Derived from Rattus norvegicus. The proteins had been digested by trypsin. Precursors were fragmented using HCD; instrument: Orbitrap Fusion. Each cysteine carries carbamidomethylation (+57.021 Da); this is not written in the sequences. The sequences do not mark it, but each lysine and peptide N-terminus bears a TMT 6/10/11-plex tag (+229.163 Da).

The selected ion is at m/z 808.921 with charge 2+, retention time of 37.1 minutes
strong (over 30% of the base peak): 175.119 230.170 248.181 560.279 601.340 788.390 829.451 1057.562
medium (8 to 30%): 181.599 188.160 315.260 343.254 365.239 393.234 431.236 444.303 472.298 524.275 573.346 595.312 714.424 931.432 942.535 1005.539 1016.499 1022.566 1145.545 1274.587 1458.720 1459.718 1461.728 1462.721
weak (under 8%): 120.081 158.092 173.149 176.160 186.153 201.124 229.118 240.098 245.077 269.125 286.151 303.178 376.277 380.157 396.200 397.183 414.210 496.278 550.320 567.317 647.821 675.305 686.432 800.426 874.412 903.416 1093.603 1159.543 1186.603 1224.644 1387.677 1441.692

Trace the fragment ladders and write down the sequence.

The neutral mass is 1615.827 Da for the 2+ precursor at m/z 808.921.

The y ladder begins at 19.018 (water plus a proton) and is read from the C-terminus:
y1 175.119: +156.101 = R
y2 303.178: +128.059 = Q
y3 431.236: +128.058 = Q
y4 560.279: +129.043 = E
y5 675.305: +115.026 = D
y6 788.390: +113.085 = L/I
y7 903.416: +115.026 = D
y8 1016.499: +113.083 = L/I
y9 1145.545: +129.046 = E
y10 1274.587: +129.042 = E
From the last y ion to the whole peptide (MH+): 342.25 = L/I with the terminal +229.16

b series, reading in from the N-terminus, initial value a proton (1.007):
b1 343.254: +342.247 = L/I with the terminal +229.16
b2 472.298: +129.044 = E
b3 601.340: +129.042 = E
b4 714.424: +113.084 = L/I
b5 829.451: +115.027 = D
b6 942.535: +113.084 = L/I
b7 1057.562: +115.027 = D
b8 1186.603: +129.041 = E
What remains between the final b ion and the whole peptide (MH+, less water)? 412.22 = a stretch of undetermined residues

The spectrum is assigned to LEELDLDEQQR, calculated mass 1615.826 Da. Note that the steps do not separate L from I.

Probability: 99%
What each peak is: 158.092 is y1-NH3 | 175.119 is y1 | 201.124 is internal-LD-CO | 229.118 is internal-LD | 230.170 is tag ion | 245.077 is internal-DE | 286.151 is y2-NH3 | 303.178 is y2 | 315.260 is a1 | 343.254 is b1 | 414.210 is y3-NH3 | 431.236 is y3 | 444.303 is a2 | 472.298 is b2 | 560.279 is y4 | 573.346 is a3 | 601.340 is b3 | 675.305 is y5 | 686.432 is a4 | 714.424 is b4 | 788.390 is y6 | 829.451 is b5 | 903.416 is y7 | 942.535 is b6 | 1016.499 is y8 | 1057.562 is b7 | 1145.545 is y9 | 1186.603 is b8 | 1274.587 is y10